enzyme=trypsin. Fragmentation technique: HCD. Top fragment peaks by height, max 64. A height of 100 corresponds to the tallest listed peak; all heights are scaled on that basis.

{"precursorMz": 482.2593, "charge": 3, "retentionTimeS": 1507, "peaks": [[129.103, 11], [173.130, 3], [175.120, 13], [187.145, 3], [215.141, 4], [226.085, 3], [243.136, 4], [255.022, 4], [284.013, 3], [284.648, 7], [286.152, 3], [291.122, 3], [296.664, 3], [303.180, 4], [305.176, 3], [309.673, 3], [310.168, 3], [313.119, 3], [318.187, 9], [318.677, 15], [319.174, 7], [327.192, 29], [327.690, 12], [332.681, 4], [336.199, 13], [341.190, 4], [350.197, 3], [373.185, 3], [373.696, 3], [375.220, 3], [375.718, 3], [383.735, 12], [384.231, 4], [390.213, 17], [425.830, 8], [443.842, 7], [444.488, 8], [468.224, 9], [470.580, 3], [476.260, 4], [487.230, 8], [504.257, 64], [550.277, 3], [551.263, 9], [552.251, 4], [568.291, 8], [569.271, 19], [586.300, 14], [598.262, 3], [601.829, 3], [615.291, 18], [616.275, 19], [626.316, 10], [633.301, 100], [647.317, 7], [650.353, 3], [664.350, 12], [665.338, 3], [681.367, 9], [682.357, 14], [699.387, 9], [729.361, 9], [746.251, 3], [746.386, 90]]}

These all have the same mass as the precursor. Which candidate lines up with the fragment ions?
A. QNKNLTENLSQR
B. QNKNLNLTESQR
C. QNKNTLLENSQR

C, peptide QNKNTLLENSQR.

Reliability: almost certain, 99%
Peak assignments:
y1: 175.120
y2: 303.180
y3: 390.213
y4: 504.257
y5: 633.301
y6: 746.386
y6 2+: 373.696
y10 2+: 601.829
b5: 586.300
b6: 699.387
b6 2+: 350.197
y2-NH3: 286.152
y3-NH3: 373.185
y4-NH3: 487.230
y5-H2O: 615.291
y5-NH3: 616.275
y6-NH3: 729.361
b2-NH3: 226.085
b4-NH3: 468.224
b5-H2O: 568.291
b5-NH3: 569.271
b5-H2O 2+: 284.648
b6-H2O: 681.367
b6-NH3: 682.357
b6-H2O 2+: 341.190
p-H2O 3+: 476.260
internal-TL-CO: 187.145
internal-TL: 215.141
internal-LE: 243.136